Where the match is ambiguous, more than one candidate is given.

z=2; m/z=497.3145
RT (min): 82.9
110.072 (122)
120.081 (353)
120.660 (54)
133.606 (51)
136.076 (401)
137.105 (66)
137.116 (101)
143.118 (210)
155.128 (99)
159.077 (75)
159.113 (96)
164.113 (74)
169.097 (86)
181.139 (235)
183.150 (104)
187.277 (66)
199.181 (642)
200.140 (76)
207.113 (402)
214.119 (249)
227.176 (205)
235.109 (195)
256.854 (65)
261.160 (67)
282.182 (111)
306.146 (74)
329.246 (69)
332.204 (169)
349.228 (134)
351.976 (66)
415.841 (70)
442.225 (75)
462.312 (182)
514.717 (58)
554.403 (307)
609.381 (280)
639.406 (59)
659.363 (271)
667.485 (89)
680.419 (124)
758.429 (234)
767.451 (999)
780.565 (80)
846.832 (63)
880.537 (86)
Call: LLSAFLPAR(+6) [99%]
Formula: C41[13C]6H78N12O11; Calculated mass: 992.6114 Da; Bonds covered: 7 of 8; Protein match: 1-acyl-sn-glycerol-3-phosphate acyltransferase epsilon (AGPAT5, Q9NUQ2); Position in protein: 37-45; Observed mass: 992.614 Da; Stretches of unproven order: P7-A8
Fragment assignments:
767.451 → y_7
199.181 → a_2
120.081 → imm(F)
609.381 → y_5
181.139 → y_1
227.176 → b_2
462.312 → y_4
332.204 → y_3-NH3
349.228 → y_3
680.419 → y_6
282.182 → int. LPA
880.537 → y_8
169.097 → int. PA
159.077 → int. SA
164.113 → y_1-NH3
306.146 → int. SAF
261.160 → int. FL

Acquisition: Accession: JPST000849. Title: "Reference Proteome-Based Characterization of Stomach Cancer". Source species: Homo sapiens. Conditions of this sample: strain: SNU-1; material: cells; health: stomach cancer; fraction: fraction 7. Protease for the digest: trypsin. Peptides were fragmented with HCD and the spectra were recorded on Q Exactive.